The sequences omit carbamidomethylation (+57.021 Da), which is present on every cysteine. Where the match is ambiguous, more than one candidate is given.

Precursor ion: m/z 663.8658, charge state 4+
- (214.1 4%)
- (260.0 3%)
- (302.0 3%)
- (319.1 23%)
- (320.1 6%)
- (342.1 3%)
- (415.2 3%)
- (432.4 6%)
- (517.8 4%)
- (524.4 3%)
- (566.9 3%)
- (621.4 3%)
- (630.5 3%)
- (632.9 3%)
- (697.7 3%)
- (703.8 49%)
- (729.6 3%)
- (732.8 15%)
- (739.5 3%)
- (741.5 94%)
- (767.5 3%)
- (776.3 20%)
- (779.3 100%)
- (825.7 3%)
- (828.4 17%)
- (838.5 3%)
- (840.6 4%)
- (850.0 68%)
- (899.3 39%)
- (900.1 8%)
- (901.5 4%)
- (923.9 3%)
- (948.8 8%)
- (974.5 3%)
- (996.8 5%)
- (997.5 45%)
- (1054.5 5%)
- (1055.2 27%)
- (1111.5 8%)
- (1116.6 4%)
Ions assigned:
y21+++	779.3
y20+++	741.5
y19+++	703.8
y18++	997.5
y16++	899.3
b3	319.1
b14++ or y14++	776.3
a8	828.4
y13++	732.8
y17++	948.8
b4	432.4
y19++	1054.5
y14+++	517.8
y8	901.5
y17+++	632.9
y15+++	566.9
b4-NH3	415.2
b3-NH3	302.0
y6	729.6
b8-H2O	838.5
y5	630.5
b7-H2O	739.5
Best hit: NGFILDPVVFSPQHTVGDVLKIKE (99%)
Elemental formula: C123H194N30O35
Theoretical neutral mass: 2651.4323 Da
Explained intensity: 74%
Backbone bonds with an ion: 12 of 23
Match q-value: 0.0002
Protein: Inosine-5'-monophosphate dehydrogenase (gua1, O14344)
Protein positions: 119-142
Observed mass: 2651.434 Da
Stretches of unproven order: N1-F3, P12-V16, G17-D18, L20-E24

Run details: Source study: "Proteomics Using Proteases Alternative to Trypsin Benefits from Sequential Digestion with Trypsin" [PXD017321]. The sample analysed here came from Schizosaccharomyces pombe OY26. Conditions of this sample: strain: oy26; material: whole cell lysate; extract: in-gel digest with GluC. The proteins were cleaved with Glu-C. Setup: LTQ Orbitrap Elite, CID. Expect fragment mass errors of up to 0.5 m/z.